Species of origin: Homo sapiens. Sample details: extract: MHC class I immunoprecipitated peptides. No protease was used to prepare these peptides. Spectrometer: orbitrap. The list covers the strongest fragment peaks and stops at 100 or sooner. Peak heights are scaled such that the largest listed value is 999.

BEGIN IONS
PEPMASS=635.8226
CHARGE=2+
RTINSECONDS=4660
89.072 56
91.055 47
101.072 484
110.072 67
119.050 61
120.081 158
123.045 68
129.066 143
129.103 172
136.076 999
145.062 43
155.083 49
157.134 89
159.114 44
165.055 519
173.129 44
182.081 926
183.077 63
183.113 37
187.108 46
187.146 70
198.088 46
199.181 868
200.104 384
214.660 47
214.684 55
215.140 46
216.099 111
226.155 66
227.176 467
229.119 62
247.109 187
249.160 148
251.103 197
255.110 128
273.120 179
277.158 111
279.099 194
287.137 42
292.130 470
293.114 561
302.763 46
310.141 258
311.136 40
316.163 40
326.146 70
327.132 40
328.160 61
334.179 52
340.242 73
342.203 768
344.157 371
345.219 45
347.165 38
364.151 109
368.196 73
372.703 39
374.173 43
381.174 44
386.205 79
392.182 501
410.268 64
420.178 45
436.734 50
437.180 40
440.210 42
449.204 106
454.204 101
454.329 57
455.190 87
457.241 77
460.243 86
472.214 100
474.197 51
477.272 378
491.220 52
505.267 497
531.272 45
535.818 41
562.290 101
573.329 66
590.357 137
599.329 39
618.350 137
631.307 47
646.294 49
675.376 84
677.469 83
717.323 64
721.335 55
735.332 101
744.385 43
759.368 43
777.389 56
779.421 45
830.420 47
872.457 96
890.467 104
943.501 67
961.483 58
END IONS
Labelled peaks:
* 182.081 = y1
* 310.141 = y2
* 381.174 = y3
* 227.176 = b2
* 342.203 = b3
* 505.267 = b4
* 618.350 = b5
* 675.376 = b6
* 890.467 = b8
* 292.130 = y2-H2O
* 293.114 = y2-NH3
* 364.151 = y3-NH3
* 744.385 = b7-H2O
* 872.457 = b8-H2O
* 943.501 = b9-H2O
* 199.181 = a2
* 477.272 = a4
* 590.357 = a5
* 145.062 = int GS
* 198.088 = int SQ-H2O
* 200.104 = int QA
* 216.099 = int SQ
* 229.119 = int LD
* 249.160 = int YI-CO
* 251.103 = int DY-CO
* 255.110 = int GSQ-H2O
* 273.120 = int GSQ
* 277.158 = int YI
* 279.099 = int DY
* 287.137 = int SQA
* 328.160 = int QAQ
* 334.179 = int YIG
* 344.157 = int GSQA
* 386.205 = int IGSQ
* 392.182 = int LDY
* 449.204 = int DYIG
* 101.072 = immonium Q
* 136.076 = immonium Y
Best hit: LLDYIGSQAQY, 0.99
Error: +5.1 ppm
Intensity explained: 70%
Bonds covered: 8 of 10
Protein: DnaJ homolog subfamily C member 13 (DNAJC13, O75165)
Protein's organism: Homo sapiens